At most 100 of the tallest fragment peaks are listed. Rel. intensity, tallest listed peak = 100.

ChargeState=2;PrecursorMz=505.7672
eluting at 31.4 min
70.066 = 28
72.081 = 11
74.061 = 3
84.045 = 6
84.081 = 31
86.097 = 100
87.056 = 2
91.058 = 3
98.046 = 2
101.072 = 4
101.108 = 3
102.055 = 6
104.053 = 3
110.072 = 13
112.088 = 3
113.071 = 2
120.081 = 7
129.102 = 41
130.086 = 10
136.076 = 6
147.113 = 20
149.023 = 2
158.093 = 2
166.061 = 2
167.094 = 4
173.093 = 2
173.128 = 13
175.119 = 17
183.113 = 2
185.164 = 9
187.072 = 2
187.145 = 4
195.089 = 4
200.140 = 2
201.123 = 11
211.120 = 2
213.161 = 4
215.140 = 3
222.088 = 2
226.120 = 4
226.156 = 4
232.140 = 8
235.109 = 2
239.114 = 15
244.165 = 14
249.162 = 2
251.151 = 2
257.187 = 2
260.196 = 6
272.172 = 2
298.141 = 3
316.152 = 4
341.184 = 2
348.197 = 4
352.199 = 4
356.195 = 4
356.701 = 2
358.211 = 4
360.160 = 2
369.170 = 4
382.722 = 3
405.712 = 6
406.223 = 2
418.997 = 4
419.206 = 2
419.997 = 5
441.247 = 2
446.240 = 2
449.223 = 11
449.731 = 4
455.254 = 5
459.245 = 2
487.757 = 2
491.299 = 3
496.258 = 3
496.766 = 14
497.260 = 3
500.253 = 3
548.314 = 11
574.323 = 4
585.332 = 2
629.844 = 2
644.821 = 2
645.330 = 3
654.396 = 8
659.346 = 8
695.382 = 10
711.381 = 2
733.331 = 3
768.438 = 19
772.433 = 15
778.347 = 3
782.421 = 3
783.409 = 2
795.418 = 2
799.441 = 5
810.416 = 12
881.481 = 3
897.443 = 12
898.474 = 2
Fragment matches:
74.061  imm T
84.081  imm K-NH3
86.097  imm L/I
101.108  imm K
112.088  imm R-NH3
120.081  imm F
158.093  y(1)-NH3+
173.128  a(2)+
175.119  y(1)+
183.113  b(2)-H2O+
201.123  b(2)+
298.141  b(3)-H2O+
316.152  b(3)+
348.197  y(6)++
405.712  y(7)++
449.223  y(8)++
491.299  y(4)+
496.766  prec-H2O++
497.260  prec-NH3++
548.314  y(5)+
695.382  y(6)+
810.416  y(7)+
897.443  y(8)+
Top hit: ISDFGTSKR
Confidence: very high
Theoretical neutral mass: 1009.5193 Da
Precursor error: +0.6 ppm
Explained intensity: 41%
Bond coverage: 6 of 8
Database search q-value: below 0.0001
Residues the ladder does not order: T6-K8

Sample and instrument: Organisms in this study: Homo sapiens and Mus musculus. Proteins were subjected to digestion with trypsin. Instrument | Q Exactive.